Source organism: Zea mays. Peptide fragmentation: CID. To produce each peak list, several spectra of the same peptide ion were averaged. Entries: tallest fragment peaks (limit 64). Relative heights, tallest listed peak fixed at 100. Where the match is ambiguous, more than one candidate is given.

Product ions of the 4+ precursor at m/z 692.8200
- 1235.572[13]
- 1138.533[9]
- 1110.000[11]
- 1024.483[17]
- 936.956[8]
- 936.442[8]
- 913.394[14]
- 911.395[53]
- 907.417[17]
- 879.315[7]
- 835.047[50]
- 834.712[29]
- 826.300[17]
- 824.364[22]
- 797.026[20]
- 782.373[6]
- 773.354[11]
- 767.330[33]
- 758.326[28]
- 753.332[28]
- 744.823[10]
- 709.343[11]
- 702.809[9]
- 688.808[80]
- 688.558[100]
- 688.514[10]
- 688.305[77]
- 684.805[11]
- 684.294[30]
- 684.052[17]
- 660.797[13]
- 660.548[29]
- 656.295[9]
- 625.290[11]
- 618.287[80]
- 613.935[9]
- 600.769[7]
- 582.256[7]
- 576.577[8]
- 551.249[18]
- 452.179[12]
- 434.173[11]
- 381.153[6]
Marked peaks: y5 = 709.343, y6 +D = 824.364, y7 +S = 911.395, y8 +L = 1024.483, y10 +PN = 1235.572, y10(2+) = 618.287, y15(2+) = 936.442, y21(3+) = 834.712, y22(4+) +H = 660.548, b3 +EHN = 381.153, b4 +A = 452.179, b5 +V = 551.249, b7 +C(+57.02)D = 826.300, b10 +AIK = 1138.533, b13(2+) +EEH = 767.330, b15(3+) +PN = 582.256, b4-18 = 434.173, b8-18 = 879.315, b11-18(2+) = 625.290, b13-18(2+) = 758.326, parent-18(4+) = 688.305, parent-17(4+) = 688.558, y22(4+) iso1 = 660.797, parent-17(4+) iso1 = 688.808, y21(3+) iso1 = 835.047, y15(2+) iso1 = 936.956
Proposed sequence: EHNAVC(+57.02)DAIKEEHPNLSDEELYR - 0.99
Elemental formula: C116H178N34O43S
Theoretical neutral mass: 2767.2508 Da
Backbone bonds with an ion: 13 of 22
Order not shown by the fragments: C6-D7, I9-K10, E11-H13, P14-N15, E19-R23